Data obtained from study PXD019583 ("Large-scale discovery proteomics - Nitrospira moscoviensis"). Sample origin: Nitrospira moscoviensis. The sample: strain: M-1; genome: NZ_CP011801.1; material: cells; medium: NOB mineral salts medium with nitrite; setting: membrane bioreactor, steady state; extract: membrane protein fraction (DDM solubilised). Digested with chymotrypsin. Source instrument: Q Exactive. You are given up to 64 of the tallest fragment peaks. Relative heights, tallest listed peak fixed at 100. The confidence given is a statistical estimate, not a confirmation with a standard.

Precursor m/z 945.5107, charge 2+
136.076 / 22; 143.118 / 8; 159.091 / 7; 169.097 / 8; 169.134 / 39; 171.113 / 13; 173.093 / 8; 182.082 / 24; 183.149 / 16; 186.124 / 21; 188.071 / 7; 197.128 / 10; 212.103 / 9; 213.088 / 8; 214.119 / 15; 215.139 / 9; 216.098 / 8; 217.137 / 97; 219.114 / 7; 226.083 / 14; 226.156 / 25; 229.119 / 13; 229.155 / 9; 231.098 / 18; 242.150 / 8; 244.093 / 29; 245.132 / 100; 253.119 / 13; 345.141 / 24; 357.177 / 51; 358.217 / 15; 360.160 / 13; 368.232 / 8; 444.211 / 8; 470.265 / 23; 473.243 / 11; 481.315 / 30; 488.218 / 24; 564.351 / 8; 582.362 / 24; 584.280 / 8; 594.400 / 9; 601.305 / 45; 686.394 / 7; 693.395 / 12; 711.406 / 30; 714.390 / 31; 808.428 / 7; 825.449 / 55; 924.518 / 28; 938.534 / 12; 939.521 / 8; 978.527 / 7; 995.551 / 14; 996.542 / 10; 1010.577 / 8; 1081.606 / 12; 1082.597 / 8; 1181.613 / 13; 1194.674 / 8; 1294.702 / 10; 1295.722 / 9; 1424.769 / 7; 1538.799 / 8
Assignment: IMIDQLPKAALTENVAY (confidence 99%)
PTMs: none; Mass error: +5.3 ppm; Matched intensity: 54%; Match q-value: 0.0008; Neutral mass: 1889.007 Da; Peptide ends: one end was not made by the enzyme; Order not fixed by the main ion series: I1-M2, P7-K8
Annotation: 182.082 -> y1+ +Y | 253.119 -> y2+ +A | 245.132 -> b2+ +IM | 358.217 -> b3+ +I | 473.243 -> b4+ +D | 601.305 -> b5+ +Q | 714.390 -> b6+ +L | 939.521 -> b8+ +PK | 470.265 -> b8++ | 1010.577 -> b9+ +A | 1081.606 -> b10+ +A | 1194.674 -> b11+ +L | 1295.722 -> b12+ +T | 1424.769 -> b13+ +E | 1538.799 -> b14+ +N | 584.280 -> b5-NH3+ | 217.137 -> a2+ | 686.394 -> a6+ | 345.141 -> int. TEN | 357.177 -> int. IDQ | 360.160 -> int. MID | 368.232 -> int. PKAA | 444.211 -> int. TENV | 481.315 -> int. PKAAL | 488.218 -> int. MIDQ | 582.362 -> int. PKAALT | 136.076 -> Y immonium